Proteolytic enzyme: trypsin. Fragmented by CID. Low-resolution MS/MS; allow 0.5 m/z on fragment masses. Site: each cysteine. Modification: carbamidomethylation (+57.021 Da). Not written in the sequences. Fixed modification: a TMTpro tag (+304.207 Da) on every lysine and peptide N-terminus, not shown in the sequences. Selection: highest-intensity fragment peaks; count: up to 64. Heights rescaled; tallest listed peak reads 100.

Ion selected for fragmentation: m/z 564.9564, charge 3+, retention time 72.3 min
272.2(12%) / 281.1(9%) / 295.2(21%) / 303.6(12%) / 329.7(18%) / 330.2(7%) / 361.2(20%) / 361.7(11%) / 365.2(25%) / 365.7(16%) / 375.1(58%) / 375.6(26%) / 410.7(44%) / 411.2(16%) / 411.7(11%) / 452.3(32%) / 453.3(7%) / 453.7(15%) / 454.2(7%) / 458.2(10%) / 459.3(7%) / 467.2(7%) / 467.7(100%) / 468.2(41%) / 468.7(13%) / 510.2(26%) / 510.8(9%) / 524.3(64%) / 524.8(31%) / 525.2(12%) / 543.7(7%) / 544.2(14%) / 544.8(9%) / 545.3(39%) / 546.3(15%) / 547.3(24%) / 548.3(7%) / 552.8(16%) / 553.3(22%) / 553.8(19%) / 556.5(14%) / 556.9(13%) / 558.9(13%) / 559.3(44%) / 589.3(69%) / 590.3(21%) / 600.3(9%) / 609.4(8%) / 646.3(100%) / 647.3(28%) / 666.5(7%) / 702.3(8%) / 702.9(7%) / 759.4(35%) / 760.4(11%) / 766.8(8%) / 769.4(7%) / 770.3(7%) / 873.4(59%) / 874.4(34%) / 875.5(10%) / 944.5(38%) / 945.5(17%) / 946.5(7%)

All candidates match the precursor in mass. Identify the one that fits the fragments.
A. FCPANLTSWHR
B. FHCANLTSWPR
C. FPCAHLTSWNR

B (FHCANLTSWPR). Compare the matched b and y ions: 2 for A, 15 for B and 5 for C.

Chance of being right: 0.99
Ion assignments: 272.2 -> y2 | 295.2 -> b2^2 | 375.1 -> b3^2 | 410.7 -> b4^2 | 452.3 -> b1 | 453.3 -> b1 isotope | 458.2 -> y3 | 467.7 -> b5^2 | 524.3 -> b6^2 | 543.7 -> y9-18^2 | 545.3 -> y4 | 546.3 -> y4 isotope | 552.8 -> y9^2 | 559.3 -> p-18^3 | 589.3 -> b2 | 590.3 -> b2 isotope | 609.4 -> b8-18^2 | 646.3 -> y5 | 647.3 -> y5 isotope | 702.3 -> b9-18^2 | 759.4 -> y6 | 760.4 -> y6 isotope | 873.4 -> y7 | 874.4 -> y7 isotope | 944.5 -> y8 | 945.5 -> y8 isotope